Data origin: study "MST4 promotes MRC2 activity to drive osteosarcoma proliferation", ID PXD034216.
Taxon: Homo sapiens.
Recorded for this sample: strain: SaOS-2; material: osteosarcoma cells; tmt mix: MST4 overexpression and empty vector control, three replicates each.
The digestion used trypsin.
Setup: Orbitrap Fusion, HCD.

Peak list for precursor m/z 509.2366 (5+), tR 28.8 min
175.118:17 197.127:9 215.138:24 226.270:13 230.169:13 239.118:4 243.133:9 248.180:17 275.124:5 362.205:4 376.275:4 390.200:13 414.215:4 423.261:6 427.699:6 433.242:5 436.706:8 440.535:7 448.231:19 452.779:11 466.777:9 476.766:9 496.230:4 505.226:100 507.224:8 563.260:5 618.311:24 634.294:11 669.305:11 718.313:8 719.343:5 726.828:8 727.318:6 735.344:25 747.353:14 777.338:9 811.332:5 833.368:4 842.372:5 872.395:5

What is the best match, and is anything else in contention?
(+229.16)-C(+57.02)DLELETN(+0.98)GRDHHTADLC(+57.02)R - good, 95%

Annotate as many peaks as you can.
175.118  y1
448.231  y3
563.260  y4
634.294  y5
735.344  y6
872.395  y7
436.706  y7²⁺
669.305  y11²⁺
726.828  y12²⁺
777.338  y13²⁺
390.200  b1
505.226  b2
618.311  b3
747.353  b4
718.313  y6-NH3
427.699  y7-H2O²⁺
496.230  y8-H2O²⁺
362.205  a1
215.138  internal LE-CO
243.133  internal LE
275.124  internal HH
230.169  whole tag

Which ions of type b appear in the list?
b1, b2, b3 and b4.

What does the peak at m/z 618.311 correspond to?
The ion observed at m/z 618.311 is b3. It represents the first 3 residues (CDL), charge 1+.

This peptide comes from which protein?
Protein-glutamine gamma-glutamyltransferase 2 (TGM2, P21980), residues 10 to 28.

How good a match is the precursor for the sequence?
Referenced to the computed m/z of 509.2381, the error is -2.9 ppm.